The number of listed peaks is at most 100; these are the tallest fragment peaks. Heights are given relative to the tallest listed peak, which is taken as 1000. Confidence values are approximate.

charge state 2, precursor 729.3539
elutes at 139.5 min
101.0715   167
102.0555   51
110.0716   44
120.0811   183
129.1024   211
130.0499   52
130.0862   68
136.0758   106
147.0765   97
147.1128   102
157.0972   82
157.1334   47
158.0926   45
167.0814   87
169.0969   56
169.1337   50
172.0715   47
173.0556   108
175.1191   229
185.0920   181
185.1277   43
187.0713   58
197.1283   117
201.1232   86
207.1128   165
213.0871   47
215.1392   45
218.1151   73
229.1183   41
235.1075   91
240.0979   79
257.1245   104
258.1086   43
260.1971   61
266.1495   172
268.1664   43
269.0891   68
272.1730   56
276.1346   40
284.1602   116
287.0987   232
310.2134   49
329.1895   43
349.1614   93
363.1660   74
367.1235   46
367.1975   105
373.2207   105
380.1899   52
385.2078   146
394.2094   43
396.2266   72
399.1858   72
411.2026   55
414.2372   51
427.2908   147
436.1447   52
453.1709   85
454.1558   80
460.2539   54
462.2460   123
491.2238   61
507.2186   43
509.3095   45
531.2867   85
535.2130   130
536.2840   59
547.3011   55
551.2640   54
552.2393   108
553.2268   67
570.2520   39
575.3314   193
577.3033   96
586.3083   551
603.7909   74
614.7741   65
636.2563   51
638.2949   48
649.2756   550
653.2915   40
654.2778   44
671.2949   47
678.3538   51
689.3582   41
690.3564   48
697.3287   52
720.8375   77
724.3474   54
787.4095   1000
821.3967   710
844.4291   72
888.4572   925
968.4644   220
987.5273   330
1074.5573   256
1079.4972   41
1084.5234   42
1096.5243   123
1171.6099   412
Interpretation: DGNPSVTPDITWR
Reliability: confident, 99%
Modified residues: none
Formula: C63H96N18O22
Explained intensity: 53%
Backbone bonds with an ion: 10 of 12
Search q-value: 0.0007
Peaks accounted for: 175.1191 -> y1+, 462.2460 -> y3+, 575.3314 -> y4+, 690.3564 -> y5+, 787.4095 -> y6+, 394.2094 -> y6++, 888.4572 -> y7+, 987.5273 -> y8+, 1074.5573 -> y9+, 1171.6099 -> y10+, 586.3083 -> y10++, 173.0556 -> b2+, 287.0987 -> b3+, 570.2520 -> b6+, 671.2949 -> b7+, 158.0926 -> y1-NH3+, 577.3033 -> y10-H2O++, 269.0891 -> b3-H2O+, 367.1235 -> b4-NH3+, 453.1709 -> b5-H2O+, 454.1558 -> b5-NH3+, 552.2393 -> b6-H2O+, 553.2268 -> b6-NH3+, 653.2915 -> b7-H2O+, 654.2778 -> b7-NH3+, 1079.4972 -> b11-H2O+, 720.8375 -> precursor-NH3++, 157.0972 -> int(PS-CO), 167.0814 -> int(PS-H2O), 172.0715 -> int(GN), 185.0920 -> int(PS), 197.1283 -> int(IT-H2O), 201.1232 -> int(VT), 213.0871 -> int(PD), 215.1392 -> int(IT), 229.1183 -> int(DI), 266.1495 -> int(PSV-H2O), 284.1602 -> int(PSV), 385.2078 -> int(PSVT)

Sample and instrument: Protease for the digest: trypsin. The instrument in this experiment was Q Exactive; ions were fragmented by HCD.